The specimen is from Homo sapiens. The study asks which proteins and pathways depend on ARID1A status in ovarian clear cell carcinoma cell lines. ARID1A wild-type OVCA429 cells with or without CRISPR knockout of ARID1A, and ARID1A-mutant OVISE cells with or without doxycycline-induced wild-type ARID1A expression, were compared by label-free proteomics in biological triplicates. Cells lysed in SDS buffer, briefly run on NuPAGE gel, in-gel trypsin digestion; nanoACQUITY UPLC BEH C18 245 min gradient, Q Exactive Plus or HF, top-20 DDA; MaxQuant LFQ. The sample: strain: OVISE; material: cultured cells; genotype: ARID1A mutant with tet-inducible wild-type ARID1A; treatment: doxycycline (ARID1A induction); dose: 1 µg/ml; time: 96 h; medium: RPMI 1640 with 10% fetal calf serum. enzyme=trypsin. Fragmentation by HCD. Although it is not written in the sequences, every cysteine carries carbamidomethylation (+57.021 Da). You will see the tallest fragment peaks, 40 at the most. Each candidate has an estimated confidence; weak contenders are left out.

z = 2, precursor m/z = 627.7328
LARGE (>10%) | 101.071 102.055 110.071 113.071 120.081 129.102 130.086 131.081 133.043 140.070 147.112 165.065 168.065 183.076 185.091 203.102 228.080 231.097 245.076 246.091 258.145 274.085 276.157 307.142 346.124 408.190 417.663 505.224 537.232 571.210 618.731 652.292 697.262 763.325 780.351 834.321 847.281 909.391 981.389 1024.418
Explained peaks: 147.112 (y1 +K); 307.142 (y2 +C); 408.190 (y3 +T); 537.232 (y4 +E); 697.262 (y5 +C); 834.321 (y6 +H); 417.663 (y6(2+)); 981.389 (y7 +F); 571.210 (y8(2+) +C); 274.085 (b2 +(+42.01)-AC); 847.281 (b6); 129.102 (y1-H2O); 130.086 (y1-NH3); 246.091 (a2); 618.731 (p-H2O(2+)); 102.055 (Imm-E); 110.071 (Imm-H); 120.081 (Imm-F); 133.043 (Imm-C(cam))
Peptide: (+42.01)-ACFHCETCK [90%]
Modifications: acetylation on the N-terminus | Theoretical neutral mass: 1253.4628 Da | Precursor mass error: -9.3 ppm | Bonds covered: 8 of 8 | Observed mass: 1253.451 Da | Order not fixed by the main ion series: none
Likely also present: TEDEQFNDEK (2+, m/z 627.76): 231.097 (b2); 276.157 (y2); 346.124 (b3); 505.224 (y4); 652.292 (y5); 780.351 (y6); 909.391 (y7); 1024.418 (y8)